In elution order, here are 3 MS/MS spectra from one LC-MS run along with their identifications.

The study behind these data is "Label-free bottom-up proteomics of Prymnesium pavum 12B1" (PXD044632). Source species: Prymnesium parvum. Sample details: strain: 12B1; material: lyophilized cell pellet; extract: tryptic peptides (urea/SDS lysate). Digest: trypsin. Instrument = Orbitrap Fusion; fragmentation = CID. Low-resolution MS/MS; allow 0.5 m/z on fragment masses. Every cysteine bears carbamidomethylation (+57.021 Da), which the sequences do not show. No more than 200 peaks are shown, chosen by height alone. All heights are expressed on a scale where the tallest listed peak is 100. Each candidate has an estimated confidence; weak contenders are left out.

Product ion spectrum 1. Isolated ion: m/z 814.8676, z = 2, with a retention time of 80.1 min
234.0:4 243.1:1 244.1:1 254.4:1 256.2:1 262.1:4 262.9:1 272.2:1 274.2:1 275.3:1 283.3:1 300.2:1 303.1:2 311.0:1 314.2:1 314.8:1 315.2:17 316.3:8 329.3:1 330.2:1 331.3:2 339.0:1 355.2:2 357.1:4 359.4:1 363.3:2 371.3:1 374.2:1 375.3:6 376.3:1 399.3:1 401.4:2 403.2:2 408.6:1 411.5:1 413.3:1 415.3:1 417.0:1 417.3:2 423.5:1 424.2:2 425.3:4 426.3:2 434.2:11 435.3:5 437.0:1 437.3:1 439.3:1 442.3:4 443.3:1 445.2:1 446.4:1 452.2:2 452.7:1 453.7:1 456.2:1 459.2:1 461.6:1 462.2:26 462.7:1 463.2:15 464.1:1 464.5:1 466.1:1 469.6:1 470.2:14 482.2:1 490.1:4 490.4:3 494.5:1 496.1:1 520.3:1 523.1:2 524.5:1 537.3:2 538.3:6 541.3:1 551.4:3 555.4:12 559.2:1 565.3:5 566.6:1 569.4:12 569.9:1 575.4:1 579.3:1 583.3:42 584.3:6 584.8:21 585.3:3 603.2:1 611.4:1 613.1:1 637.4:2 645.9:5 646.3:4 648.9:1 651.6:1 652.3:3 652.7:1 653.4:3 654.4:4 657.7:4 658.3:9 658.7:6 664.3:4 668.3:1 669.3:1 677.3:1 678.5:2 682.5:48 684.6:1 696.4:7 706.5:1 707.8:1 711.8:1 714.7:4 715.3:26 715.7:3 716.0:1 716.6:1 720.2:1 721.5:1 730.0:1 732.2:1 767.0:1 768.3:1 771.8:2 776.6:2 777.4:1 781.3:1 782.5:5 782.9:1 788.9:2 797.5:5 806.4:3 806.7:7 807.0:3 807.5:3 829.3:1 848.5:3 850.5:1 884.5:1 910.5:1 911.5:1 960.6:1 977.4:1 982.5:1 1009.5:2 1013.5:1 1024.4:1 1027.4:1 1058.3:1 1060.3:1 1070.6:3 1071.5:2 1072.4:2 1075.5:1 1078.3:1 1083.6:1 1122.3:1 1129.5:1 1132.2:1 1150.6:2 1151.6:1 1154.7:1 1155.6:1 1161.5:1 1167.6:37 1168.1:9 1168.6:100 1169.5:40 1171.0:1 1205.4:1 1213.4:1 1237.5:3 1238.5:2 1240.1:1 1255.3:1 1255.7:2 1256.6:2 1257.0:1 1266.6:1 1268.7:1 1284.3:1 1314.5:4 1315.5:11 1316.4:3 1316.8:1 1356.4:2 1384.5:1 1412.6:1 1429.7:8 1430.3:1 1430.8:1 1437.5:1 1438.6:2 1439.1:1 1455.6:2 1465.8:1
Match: SINFPCEENYTVR (probable, 90%)
Chemical formula: C70H105N19O24S | Share of listed intensity explained: 19% | Cleavages seen: 8 of 12 | Protein's organism: Prymnesium parvum
Marked peaks: 315.2: b3 | 375.3: y3 | 376.3: y3 iso1 | 434.2: a4 | 462.2: b4 | 538.3: y4 | 652.3: y5 | 715.3: y11(2+) | 848.5: b7 | 1070.6: y8 | 1071.5: y8 iso1 | 1150.6: y9-NH3 | 1151.6: y9-NH3 iso1 | 1167.6: y9 | 1237.5: b10-NH3 | 1238.5: b10-NH3 iso1 | 1314.5: y10

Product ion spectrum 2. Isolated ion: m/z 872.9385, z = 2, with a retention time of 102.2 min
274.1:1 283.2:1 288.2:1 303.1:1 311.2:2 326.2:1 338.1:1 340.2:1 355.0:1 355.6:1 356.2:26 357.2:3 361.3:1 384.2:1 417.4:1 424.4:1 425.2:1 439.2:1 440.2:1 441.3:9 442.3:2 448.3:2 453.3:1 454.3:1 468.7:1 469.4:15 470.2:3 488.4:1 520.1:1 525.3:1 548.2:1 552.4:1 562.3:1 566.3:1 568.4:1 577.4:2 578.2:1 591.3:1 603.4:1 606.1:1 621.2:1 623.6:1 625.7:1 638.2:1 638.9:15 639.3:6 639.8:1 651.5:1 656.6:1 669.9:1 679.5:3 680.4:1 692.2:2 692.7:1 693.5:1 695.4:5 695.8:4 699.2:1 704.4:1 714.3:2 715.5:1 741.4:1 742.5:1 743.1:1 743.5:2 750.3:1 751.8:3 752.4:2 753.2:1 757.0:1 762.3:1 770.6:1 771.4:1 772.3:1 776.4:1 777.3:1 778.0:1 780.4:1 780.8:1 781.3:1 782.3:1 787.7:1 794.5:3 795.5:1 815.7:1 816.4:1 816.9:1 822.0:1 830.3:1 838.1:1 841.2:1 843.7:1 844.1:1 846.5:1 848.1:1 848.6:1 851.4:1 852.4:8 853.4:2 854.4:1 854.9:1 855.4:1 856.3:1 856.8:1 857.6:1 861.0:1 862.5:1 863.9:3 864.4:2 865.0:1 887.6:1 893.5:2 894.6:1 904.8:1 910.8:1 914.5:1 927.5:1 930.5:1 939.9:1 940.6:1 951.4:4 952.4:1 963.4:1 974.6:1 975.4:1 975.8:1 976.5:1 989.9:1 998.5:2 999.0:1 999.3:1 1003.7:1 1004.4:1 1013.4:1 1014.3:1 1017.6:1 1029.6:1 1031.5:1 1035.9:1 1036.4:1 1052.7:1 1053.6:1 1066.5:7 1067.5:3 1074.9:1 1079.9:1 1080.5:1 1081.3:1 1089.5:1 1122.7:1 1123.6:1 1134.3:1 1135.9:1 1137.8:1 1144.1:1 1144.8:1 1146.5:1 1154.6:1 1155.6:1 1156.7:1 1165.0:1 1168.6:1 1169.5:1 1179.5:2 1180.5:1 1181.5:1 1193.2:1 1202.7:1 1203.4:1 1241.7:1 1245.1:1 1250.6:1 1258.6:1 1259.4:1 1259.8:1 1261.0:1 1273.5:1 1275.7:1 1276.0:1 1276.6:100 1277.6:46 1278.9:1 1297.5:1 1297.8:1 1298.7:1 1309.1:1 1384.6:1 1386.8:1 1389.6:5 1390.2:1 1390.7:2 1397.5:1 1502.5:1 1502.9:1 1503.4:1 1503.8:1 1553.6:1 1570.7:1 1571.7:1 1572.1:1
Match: IELLPLDVCDESSVR (secure, 99%)
Chemical formula: C74H125N19O27S | Share of listed intensity explained: 70% | Cleavages seen: 8 of 14 | Protein's organism: Prymnesium parvum
Marked peaks: 356.2: b3 | 357.2: b3 iso1 | 441.3: a4 | 448.3: y4 | 469.4: b4 | 470.2: b4 iso1 | 577.4: y5 | 578.2: y5 iso1 | 638.9: y11(2+) | 679.5: b6 | 680.4: b6 iso1 | 695.4: y12(2+) | 751.8: y13(2+) | 794.5: b7 | 795.5: b7 iso1 | 852.4: y7 | 853.4: y7 iso1 | 863.9: precursor-H2O(2+) | 893.5: b8 | 894.6: b8 iso1 | 951.4: y8 | 952.4: y8 iso1 | 1066.5: y9 | 1067.5: y9 iso1 | 1276.6: y11 | 1277.6: y11 iso1 | 1389.6: y12

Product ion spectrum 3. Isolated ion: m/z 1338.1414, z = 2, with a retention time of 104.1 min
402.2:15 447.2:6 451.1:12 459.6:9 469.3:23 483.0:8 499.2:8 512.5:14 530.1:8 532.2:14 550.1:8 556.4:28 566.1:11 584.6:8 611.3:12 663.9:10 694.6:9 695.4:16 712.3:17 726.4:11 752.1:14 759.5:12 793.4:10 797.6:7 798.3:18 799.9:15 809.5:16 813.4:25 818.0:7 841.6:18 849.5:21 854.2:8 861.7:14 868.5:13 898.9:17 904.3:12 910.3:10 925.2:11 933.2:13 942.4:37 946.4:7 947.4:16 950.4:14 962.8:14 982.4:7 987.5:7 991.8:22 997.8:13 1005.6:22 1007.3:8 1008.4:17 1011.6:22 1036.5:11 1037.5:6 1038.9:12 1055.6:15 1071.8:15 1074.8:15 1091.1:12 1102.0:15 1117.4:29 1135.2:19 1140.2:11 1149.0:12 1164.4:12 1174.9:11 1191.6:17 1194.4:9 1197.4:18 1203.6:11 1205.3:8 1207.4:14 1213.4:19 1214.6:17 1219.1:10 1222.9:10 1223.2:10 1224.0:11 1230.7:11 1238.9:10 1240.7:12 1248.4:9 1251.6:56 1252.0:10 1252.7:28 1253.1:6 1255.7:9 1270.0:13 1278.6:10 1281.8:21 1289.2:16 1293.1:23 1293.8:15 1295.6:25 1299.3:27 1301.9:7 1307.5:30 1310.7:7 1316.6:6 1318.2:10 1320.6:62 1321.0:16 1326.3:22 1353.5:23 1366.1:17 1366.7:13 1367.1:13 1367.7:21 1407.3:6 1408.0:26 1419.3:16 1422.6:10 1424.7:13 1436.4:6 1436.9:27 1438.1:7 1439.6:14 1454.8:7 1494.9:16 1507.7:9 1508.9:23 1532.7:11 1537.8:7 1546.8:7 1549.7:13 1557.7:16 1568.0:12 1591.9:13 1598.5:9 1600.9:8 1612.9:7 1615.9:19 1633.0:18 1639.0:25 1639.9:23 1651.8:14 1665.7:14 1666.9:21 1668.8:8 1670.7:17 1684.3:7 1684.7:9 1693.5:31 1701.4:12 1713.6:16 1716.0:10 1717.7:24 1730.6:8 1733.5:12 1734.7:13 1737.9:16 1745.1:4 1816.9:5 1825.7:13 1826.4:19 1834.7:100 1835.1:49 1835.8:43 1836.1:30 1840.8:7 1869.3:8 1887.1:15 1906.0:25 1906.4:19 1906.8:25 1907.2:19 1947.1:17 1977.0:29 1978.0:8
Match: ETPGAAGDAAPVMAANPVIETGVYMSR (secure, 99%)
Chemical formula: C114H183N31O39S2 | Share of listed intensity explained: 18% | Cleavages seen: 13 of 26 | Protein's organism: Prymnesium parvum
Marked peaks: 499.2: a6 | 556.4: y4 or a7 | 712.3: y6 | 813.4: y7 or a10 | 942.4: y8 | 1055.6: y9 | 1223.2: y25(2+) | 1251.6: y11 | 1310.7: b15 | 1424.7: b16 | 1436.9: y13 | 1507.7: y14 | 1639.0: y15 | 1639.9: y15 iso1 | 1737.9: y16 | 1816.9: y17-H2O | 1834.7: y17 | 1906.0: y18 | 1977.0: y19 | 1978.0: y19 iso1